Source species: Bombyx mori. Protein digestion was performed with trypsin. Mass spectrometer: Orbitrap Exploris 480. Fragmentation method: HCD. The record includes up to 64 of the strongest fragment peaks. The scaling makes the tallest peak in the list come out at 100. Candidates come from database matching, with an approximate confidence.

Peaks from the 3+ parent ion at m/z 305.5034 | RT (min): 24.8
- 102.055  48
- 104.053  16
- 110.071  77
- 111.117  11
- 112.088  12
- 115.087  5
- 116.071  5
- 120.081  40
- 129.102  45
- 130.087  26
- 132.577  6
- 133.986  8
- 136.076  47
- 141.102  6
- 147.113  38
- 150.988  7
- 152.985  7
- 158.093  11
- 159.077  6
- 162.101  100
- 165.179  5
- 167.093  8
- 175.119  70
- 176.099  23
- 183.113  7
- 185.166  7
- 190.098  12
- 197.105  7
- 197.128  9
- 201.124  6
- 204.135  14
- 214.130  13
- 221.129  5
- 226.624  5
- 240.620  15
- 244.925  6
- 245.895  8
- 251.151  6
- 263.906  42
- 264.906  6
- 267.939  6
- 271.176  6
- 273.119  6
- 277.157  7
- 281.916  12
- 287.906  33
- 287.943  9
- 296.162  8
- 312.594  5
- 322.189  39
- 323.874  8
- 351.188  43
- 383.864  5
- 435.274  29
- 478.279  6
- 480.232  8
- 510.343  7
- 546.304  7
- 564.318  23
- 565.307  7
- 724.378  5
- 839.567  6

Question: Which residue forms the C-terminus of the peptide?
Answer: R, that is, arginine.

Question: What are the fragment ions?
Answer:
| m/z | ion |
|---|---|
| 175.119 | y1 |
| 322.189 | y2 |
| 435.274 | y3 |
| 564.318 | y4 |
| 214.130 | b2 |
| 351.188 | b3 |
| 176.099 | b3^2 |
| 480.232 | b4 |
| 240.620 | b4^2 |
| 158.093 | y1-NH3 |
| 546.304 | y4-H2O |
| 197.105 | b2-NH3 |
| 167.093 | b3-H2O^2 |
| 102.055 | E immonium |
| 110.071 | H immonium |
| 112.088 | R-NH3 immonium |
| 120.081 | F immonium |

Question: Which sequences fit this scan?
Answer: RGHEIFR (confidence 99%)

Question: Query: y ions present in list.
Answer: y1, y2, y3 and y4.

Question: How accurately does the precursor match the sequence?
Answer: +0.1 ppm, based on a calculated m/z of 305.5034.